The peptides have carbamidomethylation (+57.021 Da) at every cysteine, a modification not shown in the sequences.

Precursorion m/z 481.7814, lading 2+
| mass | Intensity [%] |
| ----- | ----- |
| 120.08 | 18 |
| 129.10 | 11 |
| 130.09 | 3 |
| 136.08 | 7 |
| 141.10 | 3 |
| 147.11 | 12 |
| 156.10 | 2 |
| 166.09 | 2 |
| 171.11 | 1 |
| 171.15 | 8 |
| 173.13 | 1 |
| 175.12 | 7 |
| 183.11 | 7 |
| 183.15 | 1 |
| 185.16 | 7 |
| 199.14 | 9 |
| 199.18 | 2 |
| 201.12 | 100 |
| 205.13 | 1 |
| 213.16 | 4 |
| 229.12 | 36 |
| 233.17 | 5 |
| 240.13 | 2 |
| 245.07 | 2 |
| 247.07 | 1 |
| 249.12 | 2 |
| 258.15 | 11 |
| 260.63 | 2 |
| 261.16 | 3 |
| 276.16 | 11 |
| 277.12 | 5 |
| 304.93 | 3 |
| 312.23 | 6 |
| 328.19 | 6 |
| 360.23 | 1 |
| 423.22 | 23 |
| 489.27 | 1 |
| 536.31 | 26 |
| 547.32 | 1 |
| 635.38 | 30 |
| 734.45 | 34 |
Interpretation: DLVVLFEK
ID confidence: 99%
Theoretical neutral mass: 961.5484 Da
Explained intensity: 89%
Backbone bonds with an ion: 6 of 7
Observed mass: 961.548 Da
Residues whose order the peaks leave open: D1-L2
Ion assignments:
mz,ion
120.08,imm. F
129.10,y1-H2O
130.09,y1-NH3
147.11,y1
171.15,int VV-CO
185.16,int LV-CO
199.14,int VV
201.12,a2
213.16,int LV
229.12,b2
233.17,int LF-CO
249.12,int FE-CO
258.15,y2-H2O
261.16,int LF
276.16,y2
277.12,int FE
312.23,int LVV
328.19,b3
360.23,int VLF
423.22,y3
489.27,int VLFE
536.31,y4
635.38,y5
734.45,y6

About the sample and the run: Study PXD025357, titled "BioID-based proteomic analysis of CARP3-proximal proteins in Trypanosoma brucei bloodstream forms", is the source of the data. The biological material was derived from Trypanosoma brucei. The sample: material: cells; time: bloodstream form. Enzyme: trypsin. Run on Q Exactive. Peaks come from MaxQuant's processed lists, in which most multiply charged fragments are given as 1+.